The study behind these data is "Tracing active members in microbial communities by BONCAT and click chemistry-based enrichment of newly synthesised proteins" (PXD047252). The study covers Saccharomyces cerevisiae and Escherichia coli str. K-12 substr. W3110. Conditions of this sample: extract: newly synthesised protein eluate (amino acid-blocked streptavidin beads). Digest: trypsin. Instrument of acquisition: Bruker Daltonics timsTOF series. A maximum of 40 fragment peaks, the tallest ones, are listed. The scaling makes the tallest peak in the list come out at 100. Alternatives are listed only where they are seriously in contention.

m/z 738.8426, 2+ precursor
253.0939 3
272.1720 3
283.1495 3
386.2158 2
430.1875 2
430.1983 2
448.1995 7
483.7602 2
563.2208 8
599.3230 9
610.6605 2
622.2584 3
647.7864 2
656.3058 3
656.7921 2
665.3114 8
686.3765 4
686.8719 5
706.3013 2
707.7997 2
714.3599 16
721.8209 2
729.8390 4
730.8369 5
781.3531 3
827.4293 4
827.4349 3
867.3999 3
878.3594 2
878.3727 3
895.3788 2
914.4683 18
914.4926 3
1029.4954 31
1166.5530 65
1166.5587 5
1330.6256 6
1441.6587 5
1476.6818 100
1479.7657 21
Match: FYHDSLDVNNPR [99%]
Chemical formula: C65H93N19O21 | Monoisotopic mass: 1475.6793 Da | Explained intensity: 78% | Cleavages seen: 9 of 11 | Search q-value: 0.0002 | Protein match: Citrate synthase (gltA, P0ABH7) | Protein's organism: Escherichia coli | Precursor neutral mass: 1475.671 Da
Annotation:
253.0939 3 internal HD
272.1720 3 y2
283.1495 3 a2
386.2158 2 y3
430.1875 2 b3-H2O
430.1983 2 unknown
448.1995 7 b3
483.7602 2 unknown
563.2208 8 b4
599.3230 9 y5
610.6605 2 unknown
622.2584 3 unknown
647.7864 2 unknown
656.3058 3 y11-H2O++
656.7921 2 y11-NH3++
665.3114 8 y11++
686.3765 4 unknown
686.8719 5 unknown
706.3013 2 unknown
707.7997 2 unknown
714.3599 16 y6
721.8209 2 unknown
729.8390 4 precursor-H2O++
730.8369 5 unknown
781.3531 3 unknown
827.4293 4 unknown
827.4349 3 y7
867.3999 3 unknown
878.3594 2 unknown
878.3727 3 b7
895.3788 2 unknown
914.4683 18 y8
914.4926 3 unknown
1029.4954 31 y9
1166.5530 65 y10
1166.5587 5 unknown
1330.6256 6 unknown
1441.6587 5 unknown
1476.6818 100 precursor
1479.7657 21 unknown